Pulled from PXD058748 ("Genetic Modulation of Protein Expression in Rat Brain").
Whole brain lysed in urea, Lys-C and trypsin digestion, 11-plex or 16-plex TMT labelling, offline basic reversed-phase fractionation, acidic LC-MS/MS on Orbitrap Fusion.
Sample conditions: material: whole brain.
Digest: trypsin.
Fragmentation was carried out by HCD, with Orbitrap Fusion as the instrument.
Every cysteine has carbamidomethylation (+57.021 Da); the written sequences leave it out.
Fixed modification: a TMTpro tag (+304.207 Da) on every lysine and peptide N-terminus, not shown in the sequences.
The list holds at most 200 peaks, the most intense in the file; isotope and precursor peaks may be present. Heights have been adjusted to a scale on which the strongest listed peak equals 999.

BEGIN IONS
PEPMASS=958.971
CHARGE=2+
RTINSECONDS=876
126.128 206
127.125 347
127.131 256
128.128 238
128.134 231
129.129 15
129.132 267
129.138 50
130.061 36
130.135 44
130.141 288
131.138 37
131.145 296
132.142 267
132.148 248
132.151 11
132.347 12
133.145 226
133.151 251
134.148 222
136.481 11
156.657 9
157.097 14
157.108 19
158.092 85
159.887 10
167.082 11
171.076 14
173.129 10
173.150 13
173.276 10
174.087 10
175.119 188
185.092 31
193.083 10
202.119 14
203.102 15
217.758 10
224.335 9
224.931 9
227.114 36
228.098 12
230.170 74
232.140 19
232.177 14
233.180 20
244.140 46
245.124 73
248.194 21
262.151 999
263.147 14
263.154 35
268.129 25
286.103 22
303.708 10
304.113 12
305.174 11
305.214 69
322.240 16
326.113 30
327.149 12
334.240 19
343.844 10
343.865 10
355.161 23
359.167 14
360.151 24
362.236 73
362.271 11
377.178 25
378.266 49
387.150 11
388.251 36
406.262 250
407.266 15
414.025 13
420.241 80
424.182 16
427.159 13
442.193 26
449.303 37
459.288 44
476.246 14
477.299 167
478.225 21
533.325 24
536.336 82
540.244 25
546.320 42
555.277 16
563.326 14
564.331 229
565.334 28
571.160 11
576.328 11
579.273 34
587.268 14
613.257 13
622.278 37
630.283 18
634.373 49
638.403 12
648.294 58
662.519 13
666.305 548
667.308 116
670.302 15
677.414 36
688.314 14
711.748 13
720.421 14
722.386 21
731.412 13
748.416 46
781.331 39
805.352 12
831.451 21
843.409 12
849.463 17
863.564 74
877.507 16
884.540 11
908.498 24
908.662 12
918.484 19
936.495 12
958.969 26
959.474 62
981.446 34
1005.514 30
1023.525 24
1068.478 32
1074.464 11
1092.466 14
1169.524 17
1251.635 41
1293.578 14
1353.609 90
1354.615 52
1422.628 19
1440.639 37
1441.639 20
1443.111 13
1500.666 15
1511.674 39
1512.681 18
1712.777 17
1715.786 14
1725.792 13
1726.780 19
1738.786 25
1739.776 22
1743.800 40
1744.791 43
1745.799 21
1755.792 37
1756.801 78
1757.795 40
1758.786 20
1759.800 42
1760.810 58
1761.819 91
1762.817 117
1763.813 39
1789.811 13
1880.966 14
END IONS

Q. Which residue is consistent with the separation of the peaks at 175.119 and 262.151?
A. A residue mass of 87.032, that of serine (S), matches the observed gap of 87.032.

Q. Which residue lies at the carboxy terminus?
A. Arginine, R.

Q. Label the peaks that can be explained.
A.
reporter ion 126.128
reporter ion 127.125
reporter ion 127.131
reporter ion 128.128
reporter ion 128.134
reporter ion 129.129
reporter ion 129.132
reporter ion 129.138
reporter ion 130.135
reporter ion 130.141
reporter ion 131.138
reporter ion 131.145
reporter ion 132.142
reporter ion 132.148
reporter ion 132.151
reporter ion 133.145
reporter ion 133.151
reporter ion 134.148
int SP-28 157.097
y1-18 157.108
y1-17 158.092
int SP-18 167.082
y1 175.119
int SP 185.092
int TT 203.102
y2-18 244.140
y2-17 245.124
y2 262.151
y2 isotope 263.154
int DST-18 286.103
int DST 304.113
whole tag 305.214
y3-18 359.167
y3-17 360.151
y3 377.178
a1 378.266
b1 406.262
b1 isotope 407.266
a2 449.303
b2-18 459.288
b2 477.299
y4 478.225
a3 536.336
b3-18 546.320
b3 564.331
b3 isotope 565.334
y5 579.273
y6-18 648.294
y6 666.305
y6 isotope 667.308
a5 720.421
b5 748.416
y7 781.331
b6-18 831.451
b6 849.463
a7 908.498
b7-18 918.484
b7 936.495
prec^2+ 958.969
y9 981.446
b8-18 1005.514
b8 1023.525
y10 1068.478
y11 1169.524
b10 1251.635
y13 1353.609
y13 isotope 1354.615
y14-18 1422.628
y14 1440.639
y14 isotope 1441.639
y15 1511.674
y15 isotope 1512.681

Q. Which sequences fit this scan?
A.
- TASPSTSSIDSTTDSR (99%)

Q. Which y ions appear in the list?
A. y1, y2, y3, y4, y5, y6, y7, y9, y10, y11, y13, y14 and y15.

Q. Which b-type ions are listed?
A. b1, b2, b3, b5, b6, b7, b8 and b10.

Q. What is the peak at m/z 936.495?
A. m/z 936.495 corresponds to b7, i.e. the first 7 residues (TASPSTS), charge 1+.